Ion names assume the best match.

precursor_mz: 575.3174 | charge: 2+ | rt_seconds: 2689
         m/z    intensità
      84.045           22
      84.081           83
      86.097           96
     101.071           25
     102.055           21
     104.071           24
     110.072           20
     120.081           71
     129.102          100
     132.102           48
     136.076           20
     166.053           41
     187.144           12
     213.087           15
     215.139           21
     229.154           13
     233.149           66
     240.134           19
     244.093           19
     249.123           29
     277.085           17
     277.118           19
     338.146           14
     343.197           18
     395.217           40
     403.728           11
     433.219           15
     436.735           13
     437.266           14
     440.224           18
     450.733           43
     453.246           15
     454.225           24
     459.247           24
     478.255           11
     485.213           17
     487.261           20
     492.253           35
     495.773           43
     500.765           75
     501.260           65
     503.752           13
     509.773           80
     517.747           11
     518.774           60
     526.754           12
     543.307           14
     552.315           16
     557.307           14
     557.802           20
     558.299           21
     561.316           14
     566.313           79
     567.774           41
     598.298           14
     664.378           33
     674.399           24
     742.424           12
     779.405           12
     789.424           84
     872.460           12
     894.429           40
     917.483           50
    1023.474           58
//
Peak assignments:
- 132.102: y_1
- 233.149: y_2
- 437.266: y_7++
- 277.118: b_2
- 433.219: b_3
- 561.316: b_4
- 674.399: b_5
- 789.424: b_6
- 395.217: b_6++
- 917.483: b_7
- 459.247: b_7++
- 509.773: b_8++
- 215.139: y_2-H2O
- 343.197: y_3-H2O
- 543.307: b_4-H2O
- 450.733: b_7-NH3++
- 500.765: b_8-H2O++
- 501.260: b_8-NH3++
- 249.123: a_2
- 566.313: prec-H2O++
- 244.093: internal DQ
- 84.045: imm E-H2O
- 84.081: imm K-NH3
- 86.097: imm L/I
- 101.071: imm Q
- 102.055: imm E
- 120.081: imm F
Suggested sequence: FERKLDQTI
Confidence: 99%
PTMs: none | Mass error: +1.1 ppm | Share of listed intensity explained: 57% | Backbone bonds with an ion: 7 of 8 | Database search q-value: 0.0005 | Observed mass: 1148.620 Da | Residues the ladder does not order: F1-E2

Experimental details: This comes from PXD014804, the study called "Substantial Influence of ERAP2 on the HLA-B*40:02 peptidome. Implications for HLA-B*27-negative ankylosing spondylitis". Sample: Homo sapiens. Sample conditions: strain: HMy2.C1R transfected with HLA-B*40:02; material: B lymphoblastoid cells; extract: HLA class I-bound peptides (W6/32 immunoaffinity, acid elution). The peptides under study were measured in the absence of a protease digestion step. How were the spectra acquired? On Q Exactive, using HCD.